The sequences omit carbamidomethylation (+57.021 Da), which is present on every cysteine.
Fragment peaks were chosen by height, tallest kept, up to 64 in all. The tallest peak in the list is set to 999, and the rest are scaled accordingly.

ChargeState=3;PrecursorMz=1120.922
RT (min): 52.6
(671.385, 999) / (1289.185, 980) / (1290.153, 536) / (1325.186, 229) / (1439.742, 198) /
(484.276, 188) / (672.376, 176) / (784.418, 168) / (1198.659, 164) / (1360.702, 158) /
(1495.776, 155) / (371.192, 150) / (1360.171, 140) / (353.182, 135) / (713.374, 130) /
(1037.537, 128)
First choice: SPSVLSAAAPVSGYGPDELAGHVSVELVPASGLAR
Assignment confidence: 0.60
Neutral mass: 3359.744 Da
Peak labels:
(671.385, 999) (y7) / (1289.185, 980) (y26++) / (1290.153, 536) (none) / (1325.186, 229) (none) / (1439.742, 198) (none) /
(484.276, 188) (b5) / (672.376, 176) (none) / (784.418, 168) (b9) / (1198.659, 164) (y12) / (1360.702, 158) (none) /
(1495.776, 155) (y31++) / (371.192, 150) (b4) / (1360.171, 140) (none) / (353.182, 135) (b4-H2O) / (713.374, 130) (b8) /
(1037.537, 128) (y21++)

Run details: The specimen is from Amycolatopsis mediterranei S699. Experimental condition: material: cells. enzyme=trypsin. Acquisition instrument: Q Exactive.